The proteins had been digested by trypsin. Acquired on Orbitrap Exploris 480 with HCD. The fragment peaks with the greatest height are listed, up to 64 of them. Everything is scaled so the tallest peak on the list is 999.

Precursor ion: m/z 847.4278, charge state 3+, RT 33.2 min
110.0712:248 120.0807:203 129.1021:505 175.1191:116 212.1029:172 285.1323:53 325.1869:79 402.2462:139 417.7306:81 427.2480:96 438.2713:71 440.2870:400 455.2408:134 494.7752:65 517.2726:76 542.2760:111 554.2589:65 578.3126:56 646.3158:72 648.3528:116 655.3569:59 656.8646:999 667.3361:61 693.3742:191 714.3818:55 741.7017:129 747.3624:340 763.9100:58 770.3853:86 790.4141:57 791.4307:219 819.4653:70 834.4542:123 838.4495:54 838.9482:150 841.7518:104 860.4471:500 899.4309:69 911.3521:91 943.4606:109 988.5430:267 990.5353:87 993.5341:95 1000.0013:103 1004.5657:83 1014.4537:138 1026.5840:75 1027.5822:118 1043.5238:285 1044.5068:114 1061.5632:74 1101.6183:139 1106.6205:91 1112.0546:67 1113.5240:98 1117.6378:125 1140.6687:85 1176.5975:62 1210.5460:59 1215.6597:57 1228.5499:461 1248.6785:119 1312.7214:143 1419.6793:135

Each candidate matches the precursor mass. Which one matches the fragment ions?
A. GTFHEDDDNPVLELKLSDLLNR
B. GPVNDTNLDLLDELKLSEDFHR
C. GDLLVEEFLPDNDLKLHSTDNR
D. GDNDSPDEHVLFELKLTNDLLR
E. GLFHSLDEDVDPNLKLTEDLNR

E, which is GLFHSLDEDVDPNLKLTEDLNR. Matches among the b and y ions: 2 for A, 1 for B, 1 for C, 1 for D and 26 for E.

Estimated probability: 99%
Marked peaks: 656.86 is y11(2+); 860.45 is y7; 1228.55 is b11; 747.36 is y6; 1043.52 is y18(2+); 988.54 is y8; 110.07 is H immonium; 120.08 is F immonium; 212.10 is internal PN; 1312.72 is y11; 402.25 is y3; 1101.62 is y9; 1014.45 is b9; 455.24 is b4; 741.70 is y19(3+); 175.12 is y1; 648.35 is y11-NH3(2+); 542.28 is b5; 943.46 is y16(2+); 841.75 is precursor-NH3(3+); 1000.00 is y17(2+); 1113.52 is b10; 427.25 is a4; 770.39 is b7; 325.19 is internal PNL; 517.27 is y4; 646.32 is y5; 899.43 is b8; 1112.05 is y19(2+); 494.78 is y8(2+); 655.36 is b6; 1210.55 is b11-H2O; 763.91 is y13(2+); 1215.66 is y10; 714.38 is y12(2+); 285.13 is internal FH
Probably mixed in: FKNEDASLLMELER/2 at m/z 847.92, with 790.41 is y6; 990.54 is y8; 1061.56 is y9; 1176.60 is y10; 1419.68 is y12